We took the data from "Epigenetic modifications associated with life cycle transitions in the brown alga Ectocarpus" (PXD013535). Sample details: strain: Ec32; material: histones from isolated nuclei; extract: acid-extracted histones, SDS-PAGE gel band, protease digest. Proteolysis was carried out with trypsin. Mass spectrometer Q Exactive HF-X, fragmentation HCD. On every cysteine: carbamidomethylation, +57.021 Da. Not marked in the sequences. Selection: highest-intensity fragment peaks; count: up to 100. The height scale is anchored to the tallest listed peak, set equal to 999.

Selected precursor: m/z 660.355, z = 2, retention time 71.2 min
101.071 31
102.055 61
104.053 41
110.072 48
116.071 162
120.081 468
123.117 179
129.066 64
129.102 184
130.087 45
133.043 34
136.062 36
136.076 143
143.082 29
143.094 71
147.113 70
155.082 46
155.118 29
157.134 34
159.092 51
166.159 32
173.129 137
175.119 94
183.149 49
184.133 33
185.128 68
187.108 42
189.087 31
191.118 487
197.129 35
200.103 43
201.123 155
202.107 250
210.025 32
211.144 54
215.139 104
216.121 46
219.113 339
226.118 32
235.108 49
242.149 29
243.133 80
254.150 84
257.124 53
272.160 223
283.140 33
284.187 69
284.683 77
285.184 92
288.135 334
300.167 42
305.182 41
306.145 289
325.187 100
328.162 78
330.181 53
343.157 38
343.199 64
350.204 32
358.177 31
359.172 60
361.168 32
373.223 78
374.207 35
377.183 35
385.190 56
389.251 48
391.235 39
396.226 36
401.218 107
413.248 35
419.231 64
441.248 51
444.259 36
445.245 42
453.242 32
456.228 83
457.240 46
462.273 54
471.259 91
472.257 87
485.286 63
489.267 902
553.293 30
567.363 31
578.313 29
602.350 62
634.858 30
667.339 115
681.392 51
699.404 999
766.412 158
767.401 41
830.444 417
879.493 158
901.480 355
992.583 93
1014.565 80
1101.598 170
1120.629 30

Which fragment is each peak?
immonium M (104.053) | immonium F (120.081) | y1-H2O+ (129.102) | y1-NH3+ (130.087) | y1+ (147.113) | int. LA-CO (157.134) | int. SL-CO (173.129) | int. PL-CO (183.149) | int. LA (185.128) | a2+ (191.118) | int. SL (201.123) | int. PL (211.144) | b2+ (219.113) | int. FS (235.108) | int. SLA-H2O (254.150) | int. SLA (272.160) | b3-H2O+ (288.135) | y3+ (305.182) | b3+ (306.145) | y7++ (350.204) | y4-H2O+ (374.207) | a4+ (391.235) | b4-H2O+ (401.218) | b4+ (419.231) | y5-H2O+ (471.259) | b5-H2O+ (472.257) | y5+ (489.267) | y6+ (602.350) | y7-H2O+ (681.392) | y7+ (699.404) | y8+ (830.444) | y9+ (901.480) | y10+ (1014.565) | y11+ (1101.598)

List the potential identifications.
{"AFSLAMPLPSGTK": "high"}
Looks chimeric with: GAAGALLVYDITR/2 at m/z 660.37, with b2+ (129.066) | y1+ (175.119) | b3+ (200.103) | b4+ (257.124) | b5+ (328.162) | y3+ (389.251) | b6+ (441.248) | y5+ (667.339) | y6+ (766.412) | y7+ (879.493) | y8+ (992.583) | y10+ (1120.629)